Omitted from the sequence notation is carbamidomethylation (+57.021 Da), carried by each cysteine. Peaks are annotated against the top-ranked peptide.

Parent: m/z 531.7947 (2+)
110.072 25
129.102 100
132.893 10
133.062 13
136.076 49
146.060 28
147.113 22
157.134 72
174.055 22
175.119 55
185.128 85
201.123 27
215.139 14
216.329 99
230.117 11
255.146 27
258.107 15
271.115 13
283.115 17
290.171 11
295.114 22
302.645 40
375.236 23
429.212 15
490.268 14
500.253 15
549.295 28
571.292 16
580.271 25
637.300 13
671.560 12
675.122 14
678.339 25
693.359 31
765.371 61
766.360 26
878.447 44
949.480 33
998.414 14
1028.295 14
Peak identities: {"y1": 175.119, "y3": 375.236, "y5": 549.295, "y6": 678.339, "y7": 765.371, "y8": 878.447, "y9": 949.480, "b2": 185.128, "a2": 157.134}
Top candidate: IALSESSLSR
Confidence: very strong
Also possible: none close
Chemical formula: C44H79N13O17
Error: +3.0 ppm
From protein: Small-subunit processome Utp12 domain-containing protein (LOC100843293, I1H6D2)
Taxon: Brachypodium distachyon

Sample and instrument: The sample comes from Brachypodium distachyon. Sample details: material: leaf; health: healthy; extract: co-immunoprecipitation eluate, in-gel trypsin digest. The protein sample was treated with trypsin for digestion. The measurements used Q Exactive HF as the mass spectrometer and HCD for fragmentation.